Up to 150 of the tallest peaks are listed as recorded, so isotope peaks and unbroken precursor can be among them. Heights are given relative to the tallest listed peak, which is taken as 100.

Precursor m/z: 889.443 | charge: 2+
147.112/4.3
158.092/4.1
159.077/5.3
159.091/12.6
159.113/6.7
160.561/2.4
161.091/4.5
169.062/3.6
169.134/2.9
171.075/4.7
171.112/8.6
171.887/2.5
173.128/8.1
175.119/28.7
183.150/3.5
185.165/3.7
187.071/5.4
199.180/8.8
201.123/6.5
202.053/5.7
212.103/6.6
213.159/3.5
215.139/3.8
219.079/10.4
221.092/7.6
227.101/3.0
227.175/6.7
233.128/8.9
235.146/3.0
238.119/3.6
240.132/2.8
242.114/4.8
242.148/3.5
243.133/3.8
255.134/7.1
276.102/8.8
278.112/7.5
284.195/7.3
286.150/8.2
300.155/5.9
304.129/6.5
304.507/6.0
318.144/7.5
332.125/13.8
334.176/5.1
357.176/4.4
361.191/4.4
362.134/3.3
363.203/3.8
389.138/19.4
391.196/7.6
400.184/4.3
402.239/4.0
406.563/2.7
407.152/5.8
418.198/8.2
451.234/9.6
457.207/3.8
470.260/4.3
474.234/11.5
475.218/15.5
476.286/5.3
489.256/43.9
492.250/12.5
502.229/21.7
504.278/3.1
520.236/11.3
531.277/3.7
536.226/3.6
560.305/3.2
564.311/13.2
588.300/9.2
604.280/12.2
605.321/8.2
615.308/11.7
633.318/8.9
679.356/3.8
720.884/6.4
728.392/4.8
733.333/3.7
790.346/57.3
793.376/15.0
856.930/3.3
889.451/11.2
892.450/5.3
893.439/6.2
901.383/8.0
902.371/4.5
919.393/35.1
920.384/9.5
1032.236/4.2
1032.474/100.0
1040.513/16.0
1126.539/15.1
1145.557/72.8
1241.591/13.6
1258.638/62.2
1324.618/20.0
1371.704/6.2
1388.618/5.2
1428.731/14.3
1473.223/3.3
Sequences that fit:
#1 EGYGLLILEGEDWQR (99%)
Modified residues: none
Formula: C80H120N20O26
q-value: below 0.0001
Source protein: 1,25-dihydroxyvitamin D(3) 24-hydroxylase, mitochondrial (CYP24A1, Q07973)
Precursor neutral mass: 1776.871 Da
Identified fragments:
* 1032.474 = y8
* 1145.557 = y9
* 1258.638 = y10
* 790.346 = y6
* 489.256 = y3
* 919.393 = y7
* 175.119 = y1
* 502.229 = b5-H2O
* 389.138 = b4-H2O
* 1428.731 = y12
* 332.125 = b3-H2O
* 1241.591 = y10-NH3
* 159.091 = imm. W
* 604.280 = y4
* 615.308 = b6-H2O
* 520.236 = b5
* 633.318 = b6
* 199.180 = LL-CO internal
* 171.112 = GL internal
* 286.150 = y2-NH3
* 901.383 = y7-H2O
* 221.092 = GY internal
* 391.196 = GYGL internal
* 278.112 = GYG internal
* 284.195 = GLL internal
* 227.175 = LL internal
* 1371.704 = y11
* 300.155 = LEG internal
* 407.152 = b4
* 187.071 = b2
* 159.077 = a2
* 334.176 = YGL internal
* 728.392 = b7-H2O
* 902.371 = y7-NH3
* 158.092 = y1-NH3
* 243.133 = LE internal
* 215.139 = LE-CO internal
* 733.333 = y5
* 169.062 = b2-H2O

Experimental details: Sample from Homo sapiens. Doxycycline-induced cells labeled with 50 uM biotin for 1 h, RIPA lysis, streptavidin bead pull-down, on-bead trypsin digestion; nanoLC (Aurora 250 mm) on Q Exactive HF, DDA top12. The sample: material: cells; extract: streptavidin pull-down of biotinylated proteins. The proteins were cleaved with trypsin. The instrument used was Q Exactive HF. Charge deconvolution was applied to those fragments whose charge was readable.